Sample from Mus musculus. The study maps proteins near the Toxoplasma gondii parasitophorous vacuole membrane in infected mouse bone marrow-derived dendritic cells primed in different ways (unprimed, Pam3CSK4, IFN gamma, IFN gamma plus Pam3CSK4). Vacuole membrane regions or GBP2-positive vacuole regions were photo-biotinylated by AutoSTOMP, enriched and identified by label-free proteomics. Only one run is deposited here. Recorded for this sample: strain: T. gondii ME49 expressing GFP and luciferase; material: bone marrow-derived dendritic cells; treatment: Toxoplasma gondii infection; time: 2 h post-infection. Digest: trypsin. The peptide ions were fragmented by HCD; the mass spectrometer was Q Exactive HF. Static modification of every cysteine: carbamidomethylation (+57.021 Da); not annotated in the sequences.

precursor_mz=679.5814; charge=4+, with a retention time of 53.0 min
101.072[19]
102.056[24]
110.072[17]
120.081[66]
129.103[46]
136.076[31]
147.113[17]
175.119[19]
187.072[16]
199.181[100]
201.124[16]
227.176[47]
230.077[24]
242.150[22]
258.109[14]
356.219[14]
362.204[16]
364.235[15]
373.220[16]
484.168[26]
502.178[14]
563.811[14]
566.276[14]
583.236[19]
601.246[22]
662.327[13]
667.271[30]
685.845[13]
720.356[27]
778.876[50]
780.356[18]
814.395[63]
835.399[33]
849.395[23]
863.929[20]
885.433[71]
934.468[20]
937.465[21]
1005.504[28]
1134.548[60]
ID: EDEQVIQFVAGEEDLKPQHSNFR (highly likely, 90%)
Calculated mass: 2714.2936 Da; Bond coverage: 10 of 22; Species: Mus musculus; Measured neutral mass: 2714.296 Da; Order not fixed by the main ion series: E1-Q4, I6-Q7, G11-E12, E13-D14, L15-K16, P17-F22
Labelled peaks: {"imm. Q": 101.072, "a1+": 102.056, "imm. H": 110.072, "imm. F": 120.081, "y1+": 175.119, "internal GE": 187.072, "internal IQ": 242.150, "internal EQ": 258.109, "b4-H2O+": 484.168, "b4+": 502.178, "y9++": 563.811, "b5-H2O+": 583.236, "b5+": 601.246, "y11++": 685.845, "y13++": 778.876, "y14++": 814.395, "y15++": 863.929, "y7+": 885.433, "y16++": 937.465}